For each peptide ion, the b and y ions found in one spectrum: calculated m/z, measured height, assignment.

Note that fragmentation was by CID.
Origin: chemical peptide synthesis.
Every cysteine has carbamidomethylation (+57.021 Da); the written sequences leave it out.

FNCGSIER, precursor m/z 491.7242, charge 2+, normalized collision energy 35
{175.119, 6} <y1+>
{262.119, 32} <b2+>
{304.162, 13} <y2+>
{361.169, 17} <y6++>
{417.246, 14} <y3+>
{418.190, 19} <y7++>
{422.149, 21} <b3+>
{479.171, 3} <b4+>
{504.278, 12} <y4+>
{561.299, 54} <y5+>
{566.203, 2} <b5+>
{679.287, 5} <b6+>
{721.330, 100} <y6+>
{808.329, 3} <b7+>
{835.373, 7} <y7+>

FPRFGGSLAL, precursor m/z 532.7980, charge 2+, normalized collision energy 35
{203.139, 9} <y2+>
{401.230, 4} <b3+>
{431.732, 17} <b8++>
{459.264, 4} <y9++>
{460.277, 1} <y5+>
{467.251, 100} <b9++>
{548.298, 2} <b4+>
{662.341, 3} <b6+>
{664.366, 1} <y7+>
{749.373, 4} <b7+>
{820.468, 5} <y8+>
{862.457, 29} <b8+>
{933.494, 13} <b9+>

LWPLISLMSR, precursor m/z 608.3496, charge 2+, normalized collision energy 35
{262.151, 2} <y2+>
{300.171, 33} <b2+>
{393.191, 2} <y3+>
{458.768, 45} <y8++>
{506.276, 4} <y4+>
{510.307, 2} <b4+>
{551.807, 3} <y9++>
{593.308, 8} <y5+>
{623.392, 4} <b5+>
{706.392, 3} <y6+>
{710.424, 3} <b6+>
{819.476, 1} <y7+>
{823.508, 2} <b7+>
{916.528, 100} <y8+>
{954.548, 1} <b8+>
{1041.580, 1} <b9+>

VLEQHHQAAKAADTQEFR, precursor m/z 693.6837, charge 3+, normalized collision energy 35
{213.160, 8} <b2+>
{226.119, 2} <y3++>
{304.164, 1} <b5++>
{322.187, 41} <y2+>
{340.672, 1} <y5++>
{342.202, 6} <b3+>
{372.693, 1} <b6++>
{398.185, 2} <y6++>
{433.704, 2} <y7++>
{436.722, 5} <b7++>
{451.230, 8} <y3+>
{469.222, 1} <y8++>
{470.261, 4} <b4+>
{472.241, 21} <b8++>
{507.759, 34} <b9++>
{533.270, 19} <y9++>
{568.788, 12} <y10++>
{571.807, 57} <b10++>
{579.289, 25} <y4+>
{604.307, 18} <y11++>
{607.320, 52} <b5+>
{642.844, 52} <b12++>
{668.336, 22} <y12++>
{680.336, 69} <y5+>
{700.357, 6} <b13++>
{736.866, 64} <y13++>
{744.379, 22} <b6+>
{750.881, 7} <b14++>
{795.363, 50} <y6+>
{805.395, 61} <y14++>
{814.911, 7} <b15++>
{866.400, 66} <y7+>
{869.424, 30} <y15++>
{872.437, 15} <b7+>
{879.432, 64} <b16++>
{933.946, 100} <y16++>
{937.437, 96} <y8+>
{943.474, 16} <b8+>
{952.966, 12} <b17++>
{990.488, 8} <y17++>
{1014.512, 31} <b9+>
{1065.532, 12} <y9+>
{1136.569, 7} <y10+>
{1142.607, 3} <b10+>
{1207.607, 6} <y11+>
{1213.644, 2} <b11+>

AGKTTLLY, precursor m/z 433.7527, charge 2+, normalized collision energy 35
{129.066, 1} <b2+>
{182.081, 57} <y1+>
{257.161, 3} <b3+>
{295.165, 14} <y2+>
{343.216, 9} <b7++>
{408.249, 1} <y3+>
{459.256, 2} <b5+>
{572.340, 19} <b6+>
{610.345, 1} <y5+>
{685.424, 100} <b7+>
{738.440, 2} <y6+>

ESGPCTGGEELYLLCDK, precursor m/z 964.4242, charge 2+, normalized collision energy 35
{422.170, 57} <y3+>
{531.187, 2} <b5+>
{535.254, 60} <y4+>
{620.300, 2} <y10++>
{632.234, 4} <b6+>
{648.339, 83} <y5+>
{689.256, 1} <b7+>
{746.277, 2} <b8+>
{779.350, 2} <y13++>
{811.402, 80} <y6+>
{827.876, 73} <y14++>
{856.387, 61} <y15++>
{875.320, 6} <b9+>
{899.903, 8} <y16++>
{924.486, 34} <y7+>
{1004.363, 4} <b10+>
{1053.529, 39} <y8+>
{1117.447, 13} <b11+>
{1182.571, 16} <y9+>
{1239.593, 39} <y10+>
{1280.510, 16} <b12+>
{1296.614, 100} <y11+>
{1393.594, 18} <b13+>
{1397.662, 43} <y12+>
{1506.678, 17} <b14+>
{1557.692, 4} <y13+>
{1666.709, 4} <b15+>
{1781.736, 3} <b16+>

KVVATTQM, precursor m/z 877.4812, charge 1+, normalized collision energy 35
{278.117, 2} <y2+>
{327.239, 5} <b3+>
{379.165, 5} <y3+>
{398.276, 16} <b4+>
{480.212, 5} <y4+>
{499.324, 17} <b5+>
{551.249, 9} <y5+>
{600.372, 41} <b6+>
{650.318, 15} <y6+>
{728.430, 100} <b7+>
{749.386, 6} <y7+>

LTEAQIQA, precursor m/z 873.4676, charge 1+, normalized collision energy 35
{331.198, 2} <y3+>
{344.182, 2} <b3+>
{415.219, 6} <b4+>
{459.256, 4} <y4+>
{530.293, 5} <y5+>
{543.277, 28} <b5+>
{656.361, 100} <b6+>
{659.336, 5} <y6+>
{784.420, 57} <b7+>

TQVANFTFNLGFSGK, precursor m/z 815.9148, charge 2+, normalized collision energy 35
{230.114, 5} <b2+>
{291.166, 17} <y3+>
{329.182, 20} <b3+>
{400.219, 13} <b4+>
{438.235, 16} <y4+>
{495.256, 81} <y5+>
{514.262, 9} <b5+>
{608.340, 40} <y6+>
{616.309, 8} <y11++>
{651.828, 2} <y12++>
{661.330, 24} <b6+>
{701.362, 23} <y13++>
{722.383, 38} <y7+>
{762.378, 16} <b7+>
{765.391, 4} <y14++>
{869.452, 54} <y8+>
{909.446, 8} <b8+>
{970.499, 100} <y9+>
{1023.489, 19} <b9+>
{1117.568, 55} <y10+>
{1136.573, 42} <b10+>
{1193.595, 7} <b11+>
{1231.611, 69} <y11+>
{1302.648, 80} <y12+>
{1340.663, 14} <b12+>
{1401.716, 62} <y13+>
{1427.695, 13} <b13+>
{1484.717, 3} <b14+>

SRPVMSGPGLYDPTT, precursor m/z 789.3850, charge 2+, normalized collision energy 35
{244.140, 6} <b2+>
{318.166, 24} <y3+>
{433.193, 14} <y4+>
{435.219, 6} <b9++>
{440.262, 12} <b4+>
{491.761, 3} <b10++>
{571.302, 26} <b5+>
{573.292, 6} <b11++>
{596.256, 9} <y5+>
{630.806, 8} <b12++>
{658.334, 23} <b6+>
{679.332, 16} <b13++>
{709.340, 6} <y6+>
{715.356, 41} <b7+>
{729.856, 100} <b14++>
{745.869, 11} <y14++>
{766.362, 16} <y7+>
{863.415, 14} <y8+>
{869.430, 4} <b9+>
{920.436, 10} <y9+>
{982.514, 31} <b10+>
{1007.468, 14} <y10+>
{1138.509, 8} <y11+>
{1145.577, 58} <b11+>
{1260.604, 89} <b12+>
{1334.630, 24} <y13+>